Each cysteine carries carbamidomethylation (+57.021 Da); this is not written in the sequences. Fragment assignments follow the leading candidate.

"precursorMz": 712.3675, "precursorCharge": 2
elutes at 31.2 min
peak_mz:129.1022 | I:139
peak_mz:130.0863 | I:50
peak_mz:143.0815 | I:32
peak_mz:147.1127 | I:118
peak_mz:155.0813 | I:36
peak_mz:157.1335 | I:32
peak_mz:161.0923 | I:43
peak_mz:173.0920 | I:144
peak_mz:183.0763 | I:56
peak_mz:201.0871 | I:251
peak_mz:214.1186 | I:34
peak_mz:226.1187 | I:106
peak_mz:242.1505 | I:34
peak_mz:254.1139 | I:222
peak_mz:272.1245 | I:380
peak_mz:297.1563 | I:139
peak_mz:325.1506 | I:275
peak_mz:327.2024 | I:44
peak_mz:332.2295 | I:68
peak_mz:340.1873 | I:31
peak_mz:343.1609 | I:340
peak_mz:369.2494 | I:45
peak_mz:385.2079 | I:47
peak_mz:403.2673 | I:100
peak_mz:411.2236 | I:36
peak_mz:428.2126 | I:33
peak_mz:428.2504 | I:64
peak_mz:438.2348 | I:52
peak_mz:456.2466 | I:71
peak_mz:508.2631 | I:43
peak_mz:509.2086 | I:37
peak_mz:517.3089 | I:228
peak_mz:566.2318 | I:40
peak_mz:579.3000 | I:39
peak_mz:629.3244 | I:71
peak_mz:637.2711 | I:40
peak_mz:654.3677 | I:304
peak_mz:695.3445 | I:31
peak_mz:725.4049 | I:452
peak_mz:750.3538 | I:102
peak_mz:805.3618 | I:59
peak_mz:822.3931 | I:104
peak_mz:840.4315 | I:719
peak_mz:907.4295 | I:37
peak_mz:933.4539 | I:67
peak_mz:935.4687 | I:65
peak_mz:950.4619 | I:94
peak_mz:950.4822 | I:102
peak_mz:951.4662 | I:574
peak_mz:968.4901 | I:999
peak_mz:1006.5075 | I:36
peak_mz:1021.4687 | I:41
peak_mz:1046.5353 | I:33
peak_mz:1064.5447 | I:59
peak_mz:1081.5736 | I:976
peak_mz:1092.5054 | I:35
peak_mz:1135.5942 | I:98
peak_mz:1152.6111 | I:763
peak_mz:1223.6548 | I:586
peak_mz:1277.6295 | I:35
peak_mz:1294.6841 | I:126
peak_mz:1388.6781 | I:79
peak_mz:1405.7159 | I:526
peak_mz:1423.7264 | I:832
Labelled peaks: 147.11 y1+ +K; 332.23 y3+ +GK; 403.27 y4+ +A; 517.31 y5+ +N; 654.37 y6+ +H; 725.40 y7+ +A; 840.43 y8+ +D; 968.49 y9+ +Q; 1081.57 y10+ +L; 1152.61 y11+ +A; 1223.65 y12+ +A; 1294.68 y13+ +A; 201.09 b2+ +EA; 272.12 b3+ +A; 343.16 b4+ +A; 456.25 b5+ +L; 907.43 b9+; 1021.47 b10+ +N; 1092.51 b11+ +A; 1277.63 b13+ +GK; 129.10 y1-H2O+; 130.09 y1-NH3+; 950.48 y9-H2O+; 951.47 y9-NH3+; 1064.54 y10-NH3+; 1135.59 y11-NH3+; 183.08 b2-H2O+; 254.11 b3-H2O+; 325.15 b4-H2O+; 438.23 b5-H2O+; 173.09 a2+; 428.25 a5+; 1423.73 prec+; 143.08 internal AA; 214.12 internal AAA; 242.15 internal LQ; 327.20 internal AAAL; 428.21 internal ALQD
Proposed peptide: EAAALQDAHNAGKK
Reliability: 99%
Competing matches: none
Mods: none
Monoisotopic mass: 1422.7215 Da
Precursor error: -0.8 ppm
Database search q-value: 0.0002

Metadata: Protease for the digest: trypsin. Mass spectrometer: Orbitrap Exploris 480.